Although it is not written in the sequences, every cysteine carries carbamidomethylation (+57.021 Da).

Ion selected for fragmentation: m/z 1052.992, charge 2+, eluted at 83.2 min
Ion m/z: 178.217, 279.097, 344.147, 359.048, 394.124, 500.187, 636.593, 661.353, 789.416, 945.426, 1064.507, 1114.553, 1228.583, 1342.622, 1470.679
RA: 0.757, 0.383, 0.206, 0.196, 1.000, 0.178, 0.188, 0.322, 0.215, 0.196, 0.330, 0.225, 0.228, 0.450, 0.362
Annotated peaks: y10 at 1228.58, b2 at 279.10, b3 at 394.12
Ranking: {"YDDNQKLAQLSENEYFK": "uncertain"}
Measured neutral mass: 2103.969 Da

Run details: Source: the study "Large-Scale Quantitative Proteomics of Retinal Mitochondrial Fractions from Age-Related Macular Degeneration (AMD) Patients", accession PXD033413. This one is from Homo sapiens. Recorded for this sample: material: retinal pigment epithelium, organelle-enriched fraction; clinical group: no AMD (Minnesota Grading System stage 1). Protease used: trypsin. The instrument was Orbitrap Fusion Lumos.